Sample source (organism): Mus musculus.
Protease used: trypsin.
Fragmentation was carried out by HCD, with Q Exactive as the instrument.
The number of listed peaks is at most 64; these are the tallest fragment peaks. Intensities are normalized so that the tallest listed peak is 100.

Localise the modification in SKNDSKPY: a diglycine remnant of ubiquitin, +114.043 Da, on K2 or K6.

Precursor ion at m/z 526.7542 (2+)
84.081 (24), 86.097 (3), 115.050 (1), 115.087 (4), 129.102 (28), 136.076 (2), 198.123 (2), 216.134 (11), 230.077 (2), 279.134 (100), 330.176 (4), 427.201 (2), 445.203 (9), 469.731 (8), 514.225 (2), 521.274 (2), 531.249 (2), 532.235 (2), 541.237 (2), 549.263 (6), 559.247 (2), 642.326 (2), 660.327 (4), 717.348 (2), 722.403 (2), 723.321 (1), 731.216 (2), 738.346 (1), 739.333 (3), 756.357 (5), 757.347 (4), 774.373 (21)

It is K6, and not K2, that fits b2 at 216.134, b4 at 445.203 and b5 at 532.235. The site is K6, and the peptide is written SKNDSK[GG]PY.

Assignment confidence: 99%
Assignments: y2 279.13; y3 521.27; b2 216.13; b3 330.18; b4 445.20; b5 532.24; b6 774.37; b2-H2O 198.12; b5-H2O 514.23; b6-H2O 756.36; b6-NH3 757.35; int ND 230.08; int NDSK[GG] 559.25; immonium K-NH3 84.08; immonium Y 136.08